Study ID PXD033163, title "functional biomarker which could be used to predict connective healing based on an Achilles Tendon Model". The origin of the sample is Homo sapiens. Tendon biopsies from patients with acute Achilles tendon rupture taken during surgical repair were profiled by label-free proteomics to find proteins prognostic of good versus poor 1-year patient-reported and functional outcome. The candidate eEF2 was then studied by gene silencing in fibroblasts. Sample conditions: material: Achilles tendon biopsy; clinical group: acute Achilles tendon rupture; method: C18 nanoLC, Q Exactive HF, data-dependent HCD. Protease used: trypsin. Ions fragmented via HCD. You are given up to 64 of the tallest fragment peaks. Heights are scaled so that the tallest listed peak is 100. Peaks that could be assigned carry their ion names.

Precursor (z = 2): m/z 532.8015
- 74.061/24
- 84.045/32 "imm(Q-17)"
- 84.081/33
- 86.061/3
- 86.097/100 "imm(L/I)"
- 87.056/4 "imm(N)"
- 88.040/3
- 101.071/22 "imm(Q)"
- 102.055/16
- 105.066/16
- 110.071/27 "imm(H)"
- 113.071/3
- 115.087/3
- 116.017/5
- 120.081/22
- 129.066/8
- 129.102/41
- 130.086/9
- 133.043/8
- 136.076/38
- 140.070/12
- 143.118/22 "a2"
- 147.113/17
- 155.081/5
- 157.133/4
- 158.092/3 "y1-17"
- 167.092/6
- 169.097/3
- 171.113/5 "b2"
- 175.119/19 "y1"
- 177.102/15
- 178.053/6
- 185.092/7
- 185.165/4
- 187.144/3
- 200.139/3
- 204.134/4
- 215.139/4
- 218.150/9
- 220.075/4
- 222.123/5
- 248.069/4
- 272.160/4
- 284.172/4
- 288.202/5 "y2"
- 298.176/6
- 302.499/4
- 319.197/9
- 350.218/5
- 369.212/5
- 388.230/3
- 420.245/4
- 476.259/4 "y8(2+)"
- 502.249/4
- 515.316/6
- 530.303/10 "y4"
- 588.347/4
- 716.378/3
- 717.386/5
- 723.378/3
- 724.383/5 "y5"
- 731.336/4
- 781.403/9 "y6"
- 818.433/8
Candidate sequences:
1) LGLGH[Carbamidomethyl]NQIR (prob. 75%)
Neutral mass: 1063.588 Da